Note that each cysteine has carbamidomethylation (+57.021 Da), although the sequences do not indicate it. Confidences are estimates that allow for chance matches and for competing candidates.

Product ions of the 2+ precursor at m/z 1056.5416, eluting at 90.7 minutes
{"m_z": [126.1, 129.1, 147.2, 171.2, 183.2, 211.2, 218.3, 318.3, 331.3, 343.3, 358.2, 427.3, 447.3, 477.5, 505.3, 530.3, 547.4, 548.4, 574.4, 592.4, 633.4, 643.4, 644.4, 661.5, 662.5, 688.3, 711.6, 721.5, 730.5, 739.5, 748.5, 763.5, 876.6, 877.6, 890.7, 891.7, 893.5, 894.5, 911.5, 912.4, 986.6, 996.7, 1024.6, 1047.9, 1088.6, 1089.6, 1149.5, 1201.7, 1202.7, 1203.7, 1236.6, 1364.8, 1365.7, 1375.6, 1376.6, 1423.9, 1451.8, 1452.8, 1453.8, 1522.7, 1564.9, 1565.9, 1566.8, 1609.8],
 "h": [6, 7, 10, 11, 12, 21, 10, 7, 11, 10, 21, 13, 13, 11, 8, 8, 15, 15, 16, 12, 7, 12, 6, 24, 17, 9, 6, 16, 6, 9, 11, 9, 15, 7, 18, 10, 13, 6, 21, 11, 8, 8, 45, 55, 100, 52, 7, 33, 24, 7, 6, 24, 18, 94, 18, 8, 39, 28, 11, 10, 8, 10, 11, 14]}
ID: (ac)-KFETLSYLPDLTDSELAK
Reliability: highly likely
Could also be: none in contention
PTMs: acetylation on the N-terminus
Elemental formula: C96H150N20O33
Calculated monoisotopic mass: 2111.0674 Da
Precursor mass error: +0.6 ppm
Matched intensity: 65%
Backbone bonds with an ion: 15 of 17
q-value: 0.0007
Peaks accounted for: {"y1-H2O": 129.1, "y1": 147.2, "b1": 171.2, "y2": 218.3, "b2": 318.3, "y3": 331.3, "b3": 447.3, "b4-H2O or y5-NH3": 530.3, "y5": 547.4, "y11-H2O^2": 592.4, "a5": 633.4, "b5-H2O": 643.4, "b5": 661.5, "y6": 662.5, "b6-H2O": 730.5, "b6": 748.5, "y7": 763.5, "y8": 876.6, "y8 iso1": 877.6, "b7-H2O": 893.5, "b7": 911.5, "b7 iso1": 912.4, "a8": 996.7, "b8": 1024.6, "parent-H2O^2": 1047.9, "y10": 1088.6, "y10 iso1": 1089.6, "y11": 1201.7, "y11 iso1": 1202.7, "b10": 1236.6, "y12": 1364.8, "y12 iso1": 1365.7, "y13": 1451.8, "y13 iso1": 1452.8, "y14": 1564.9, "b13": 1565.9, "b13 iso1": 1566.8}

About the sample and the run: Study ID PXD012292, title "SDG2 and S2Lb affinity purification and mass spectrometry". organism=Arabidopsis thaliana. The sample: material: seedlings; time: 10 days old. enzyme=trypsin. Spectrometer: Orbitrap Fusion. Fragments were measured at unit resolution, so match them within 0.5 m/z.